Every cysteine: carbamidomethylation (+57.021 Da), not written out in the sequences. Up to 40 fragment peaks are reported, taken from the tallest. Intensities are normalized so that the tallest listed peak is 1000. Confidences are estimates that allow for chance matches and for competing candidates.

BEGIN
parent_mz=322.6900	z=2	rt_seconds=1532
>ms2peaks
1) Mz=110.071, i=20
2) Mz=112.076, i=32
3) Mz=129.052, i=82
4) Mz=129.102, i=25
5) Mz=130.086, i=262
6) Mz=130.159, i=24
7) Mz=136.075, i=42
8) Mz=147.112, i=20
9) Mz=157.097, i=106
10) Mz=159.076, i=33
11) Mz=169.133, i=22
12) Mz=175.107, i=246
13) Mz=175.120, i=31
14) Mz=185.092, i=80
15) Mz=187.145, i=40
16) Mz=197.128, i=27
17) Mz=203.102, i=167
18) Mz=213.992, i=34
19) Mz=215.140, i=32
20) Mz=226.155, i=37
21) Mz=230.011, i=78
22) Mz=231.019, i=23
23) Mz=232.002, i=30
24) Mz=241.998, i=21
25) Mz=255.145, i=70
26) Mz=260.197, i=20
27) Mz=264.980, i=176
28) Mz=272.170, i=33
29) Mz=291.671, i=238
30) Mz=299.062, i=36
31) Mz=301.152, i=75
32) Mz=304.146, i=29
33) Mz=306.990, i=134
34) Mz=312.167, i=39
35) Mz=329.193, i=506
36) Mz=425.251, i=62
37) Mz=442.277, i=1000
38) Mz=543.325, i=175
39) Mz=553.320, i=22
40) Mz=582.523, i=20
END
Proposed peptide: TTLGPR
Probability correct: 99%
Mods: none | Elemental formula: C27H49N9O9 | Monoisotopic mass: 643.3653 Da | Mass error: +0.2 ppm | Explained intensity: 60% | Bond coverage: 5 of 5 | From protein: T-complex protein 1 subunit eta (CCT7, Q99832) | Protein positions: 38-43 | Taxon: Homo sapiens | Observed mass: 643.365 Da | Order taken from the database: none
Identified fragments:
175.11 → a(2)
175.12 → y(1)
185.09 → b(2)-18
187.15 → internal TL-28
197.13 → internal TL-18
203.10 → b(2)
215.14 → internal TL
255.15 → y(2)-17
272.17 → y(2)
312.17 → y(3)-17
329.19 → y(3)
425.25 → y(4)-17
442.28 → y(4)
543.33 → y(5)

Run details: Species: Homo sapiens. Proteins were digested with trypsin. Fragmentation was done with HCD.